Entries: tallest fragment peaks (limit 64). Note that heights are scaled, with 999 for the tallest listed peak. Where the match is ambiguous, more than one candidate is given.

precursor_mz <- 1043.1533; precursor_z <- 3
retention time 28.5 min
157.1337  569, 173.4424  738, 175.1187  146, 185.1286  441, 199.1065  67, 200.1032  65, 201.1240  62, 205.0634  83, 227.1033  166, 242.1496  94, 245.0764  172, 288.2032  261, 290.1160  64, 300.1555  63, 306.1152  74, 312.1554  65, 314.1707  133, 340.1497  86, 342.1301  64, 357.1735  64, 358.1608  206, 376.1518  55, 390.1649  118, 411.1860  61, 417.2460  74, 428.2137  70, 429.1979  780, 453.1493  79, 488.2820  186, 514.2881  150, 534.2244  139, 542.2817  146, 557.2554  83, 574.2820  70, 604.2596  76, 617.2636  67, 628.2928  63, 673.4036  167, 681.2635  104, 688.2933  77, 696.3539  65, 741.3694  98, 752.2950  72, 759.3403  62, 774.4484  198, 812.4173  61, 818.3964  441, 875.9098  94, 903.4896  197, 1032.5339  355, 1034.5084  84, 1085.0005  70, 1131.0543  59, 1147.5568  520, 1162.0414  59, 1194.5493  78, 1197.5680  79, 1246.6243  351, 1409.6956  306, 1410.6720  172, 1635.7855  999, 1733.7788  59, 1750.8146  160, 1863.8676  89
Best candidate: AIEDIQAAM[Oxidation]TGM[Oxidation]LDPEYVDEETGKAEIR
Probability: 99%
Competing matches: -
PTMs: oxidation on M9 and oxidation on M12
Calculated monoisotopic mass: 3126.4373 Da
Precursor error: +0.2 ppm
Backbone bonds with an ion: 19 of 27
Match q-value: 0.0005
Taxon: Clostridioides difficile
Neutral mass: 3126.438 Da
Residues the ladder does not order: A1-I2, Q6-A8, T10-L13, P15-E16, G23-K24
Peak annotations: {"157.13": "a2", "175.12": "y1", "185.13": "b2", "199.11": "int(PE-CO)", "200.10": "int(QA)", "205.06": "int(GM[Oxidation])", "227.10": "int(PE)", "242.15": "int(IQ)", "245.08": "int(ED)", "288.20": "y2", "290.12": "int(AAM[Oxidation])", "314.17": "b3", "340.15": "int(IED-H2O)", "342.13": "int(DPE)", "358.16": "int(IED)", "376.15": "int(M[Oxidation]LD)", "390.16": "int(PEY)", "411.19": "b4-H2O", "417.25": "y3", "428.21": "int(DIQA)", "429.20": "b4", "453.15": "int(M[Oxidation]TGM[Oxidation])", "488.28": "y4", "514.29": "a5", "542.28": "b5", "574.28": "y10(2+)", "604.26": "int(PEYVD)", "673.40": "y6", "774.45": "y7", "812.42": "b8", "818.40": "y14(2+)", "875.91": "y15(2+)", "903.49": "y8", "1032.53": "y9", "1085.00": "y19(2+)", "1147.56": "y10", "1246.62": "y11", "1409.70": "y12", "1635.79": "y14", "1733.78": "y15-NH3", "1750.81": "y15"}

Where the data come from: Sample: Clostridioides difficile 630. Proteins were digested with trypsin. Note that the data were acquired on Orbitrap Fusion with HCD fragmentation.